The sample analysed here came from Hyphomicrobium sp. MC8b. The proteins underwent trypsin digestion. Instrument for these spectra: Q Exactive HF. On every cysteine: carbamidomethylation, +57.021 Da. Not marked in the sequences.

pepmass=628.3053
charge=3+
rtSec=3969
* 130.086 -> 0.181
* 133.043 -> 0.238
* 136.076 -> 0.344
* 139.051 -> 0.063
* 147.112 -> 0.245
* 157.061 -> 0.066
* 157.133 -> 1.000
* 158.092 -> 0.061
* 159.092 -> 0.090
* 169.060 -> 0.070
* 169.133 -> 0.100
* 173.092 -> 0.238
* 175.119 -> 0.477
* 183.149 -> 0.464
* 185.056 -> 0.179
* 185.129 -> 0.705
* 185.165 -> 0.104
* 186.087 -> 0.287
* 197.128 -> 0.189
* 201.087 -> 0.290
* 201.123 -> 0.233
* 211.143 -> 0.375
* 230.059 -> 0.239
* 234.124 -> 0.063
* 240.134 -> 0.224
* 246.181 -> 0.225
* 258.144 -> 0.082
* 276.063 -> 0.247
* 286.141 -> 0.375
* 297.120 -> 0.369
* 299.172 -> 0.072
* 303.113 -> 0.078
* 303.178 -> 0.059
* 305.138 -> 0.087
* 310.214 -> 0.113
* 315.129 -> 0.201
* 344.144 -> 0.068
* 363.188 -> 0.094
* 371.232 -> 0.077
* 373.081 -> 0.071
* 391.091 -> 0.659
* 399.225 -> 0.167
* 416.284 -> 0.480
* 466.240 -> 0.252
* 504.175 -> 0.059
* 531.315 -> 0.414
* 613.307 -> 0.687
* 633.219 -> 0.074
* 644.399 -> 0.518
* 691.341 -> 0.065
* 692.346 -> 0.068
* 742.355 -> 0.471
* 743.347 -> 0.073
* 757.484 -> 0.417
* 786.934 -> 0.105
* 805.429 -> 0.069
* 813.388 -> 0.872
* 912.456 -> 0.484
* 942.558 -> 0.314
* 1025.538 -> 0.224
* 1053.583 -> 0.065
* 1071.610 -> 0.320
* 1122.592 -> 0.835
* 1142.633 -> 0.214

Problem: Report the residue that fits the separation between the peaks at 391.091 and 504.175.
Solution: The residue mass of leucine or isoleucine (L/I) is 113.084, which matches the gap of 113.084.

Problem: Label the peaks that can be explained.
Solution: 813.39 [y6], 1122.59 [y9], 613.31 [y4], 391.09 [b3], 912.46 [y7], 175.12 [y1], 742.36 [y5], 136.08 [imm(Y)], 466.24 [y3], 276.06 [b2], 133.04 [a1], 1025.54 [y8], 310.21 [internal PLV], 371.23 [internal LEK], 633.22 [b5], 373.08 [b3-H2O], 344.14 [internal DDL], 158.09 [y1-NH3], 303.18 [y2], 504.18 [b4]

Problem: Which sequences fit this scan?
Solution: CDDLEKPLVAEFYQR - 99%
Further peaks fit a co-eluting peptide: LAEGQIIDGLVK (2+), giving 147.11 [y1], 185.13 [b2], 246.18 [y2], 416.28 [y4], 531.32 [y5], 644.40 [y6], 757.48 [y7], 942.56 [y9], 1071.61 [y10], 1142.63 [y11]